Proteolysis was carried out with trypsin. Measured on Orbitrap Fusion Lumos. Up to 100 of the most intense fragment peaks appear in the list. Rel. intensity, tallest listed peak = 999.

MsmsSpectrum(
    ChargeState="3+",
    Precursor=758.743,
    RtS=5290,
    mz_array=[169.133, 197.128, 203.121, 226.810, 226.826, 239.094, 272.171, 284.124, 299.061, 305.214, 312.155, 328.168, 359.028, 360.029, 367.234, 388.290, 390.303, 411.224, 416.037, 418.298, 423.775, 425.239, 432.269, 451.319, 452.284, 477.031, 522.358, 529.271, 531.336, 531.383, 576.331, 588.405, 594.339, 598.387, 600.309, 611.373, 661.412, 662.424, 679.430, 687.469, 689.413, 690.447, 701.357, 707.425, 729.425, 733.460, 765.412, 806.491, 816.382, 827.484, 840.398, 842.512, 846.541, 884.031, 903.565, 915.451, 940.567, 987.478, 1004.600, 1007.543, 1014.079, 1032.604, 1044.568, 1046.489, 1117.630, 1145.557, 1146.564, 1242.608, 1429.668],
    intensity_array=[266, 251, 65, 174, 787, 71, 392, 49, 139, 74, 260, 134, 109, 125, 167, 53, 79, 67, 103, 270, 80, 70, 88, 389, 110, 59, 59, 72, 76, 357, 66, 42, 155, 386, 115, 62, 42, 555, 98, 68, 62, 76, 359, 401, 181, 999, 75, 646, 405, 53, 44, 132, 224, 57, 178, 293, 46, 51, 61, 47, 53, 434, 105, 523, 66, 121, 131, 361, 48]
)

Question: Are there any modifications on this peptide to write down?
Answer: Yes. Mods: a TMTpro tag on the N-terminus.

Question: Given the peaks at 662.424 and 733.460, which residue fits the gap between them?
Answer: The gap is 71.036, which matches alanine (A), residue mass 71.037.

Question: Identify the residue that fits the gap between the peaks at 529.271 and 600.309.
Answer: The gap is 71.038, which matches alanine (A), residue mass 71.037.

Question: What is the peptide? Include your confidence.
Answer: [TMTpro]-LLMAIGEPVMVDTAQEPR
Chance of being right: 99%

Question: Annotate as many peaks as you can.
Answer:
169.133 → internal PV-CO
197.128 → internal PV
272.171 → y2
284.124 → internal GEP
305.214 → intact tag
328.168 → internal PVM
390.303 → a1
418.298 → b1
529.271 → y4
531.383 → b2
600.309 → y5
662.424 → b3
701.357 → y6
733.460 → b4
816.382 → y7
846.541 → b5
903.565 → b6
915.451 → y8
1032.604 → b7
1046.489 → y9
1145.557 → y10
1146.564 → y10 isotope
1242.608 → y11

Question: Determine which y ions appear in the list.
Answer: y2, y4, y5, y6, y7, y8, y9, y10 and y11.